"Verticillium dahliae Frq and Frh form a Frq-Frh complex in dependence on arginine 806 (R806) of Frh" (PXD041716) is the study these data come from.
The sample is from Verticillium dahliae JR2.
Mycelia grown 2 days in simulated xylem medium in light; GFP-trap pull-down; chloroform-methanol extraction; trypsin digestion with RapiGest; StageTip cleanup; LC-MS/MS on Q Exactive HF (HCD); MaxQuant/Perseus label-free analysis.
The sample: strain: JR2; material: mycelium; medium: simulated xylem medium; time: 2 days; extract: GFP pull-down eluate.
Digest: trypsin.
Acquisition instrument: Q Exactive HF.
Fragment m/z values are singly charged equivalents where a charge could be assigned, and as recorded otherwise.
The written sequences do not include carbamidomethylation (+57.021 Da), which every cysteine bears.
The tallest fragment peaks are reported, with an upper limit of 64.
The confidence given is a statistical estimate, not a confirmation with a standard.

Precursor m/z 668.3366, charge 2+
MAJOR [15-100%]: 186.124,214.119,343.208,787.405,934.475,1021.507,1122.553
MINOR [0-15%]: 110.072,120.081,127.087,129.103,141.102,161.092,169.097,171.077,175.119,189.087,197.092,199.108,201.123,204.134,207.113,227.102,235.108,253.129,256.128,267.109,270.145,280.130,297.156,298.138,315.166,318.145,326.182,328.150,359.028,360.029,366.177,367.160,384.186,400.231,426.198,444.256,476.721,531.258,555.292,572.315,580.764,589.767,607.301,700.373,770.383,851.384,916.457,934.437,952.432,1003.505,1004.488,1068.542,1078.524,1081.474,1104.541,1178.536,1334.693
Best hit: NVTSFSQQTPAR - almost certain, 99%
Calculated mass: 1334.6579 Da
Error: +0.6 ppm
Matched intensity: 82%
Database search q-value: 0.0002
Taxon: Verticillium dahliae
Order not fixed by the main ion series: N1-V2, P10-A11
Peak identities:
mz,ion
186.124,a2
1122.553,y10
1021.507,y9
214.119,b2
787.405,y7
934.475,y8
343.208,y3
444.256,y4
169.097,internal PA
700.373,y6
572.315,y5
315.166,b3
141.102,internal PA-CO
120.081,Imm-F
175.119,y1
1104.541,y10-H2O
384.186,b4-H2O
297.156,b3-H2O
326.182,y3-NH3
298.138,b3-NH3
197.092,b2-NH3
171.077,internal TS-H2O
189.087,internal TS
199.108,internal TP
161.092,internal TS-CO
207.113,internal SF-CO
235.108,internal SF
201.123,internal VT
1004.488,y9-NH3
531.258,b5-H2O
270.145,internal TPA
770.383,y7-NH3
916.457,y8-H2O
555.292,y5-NH3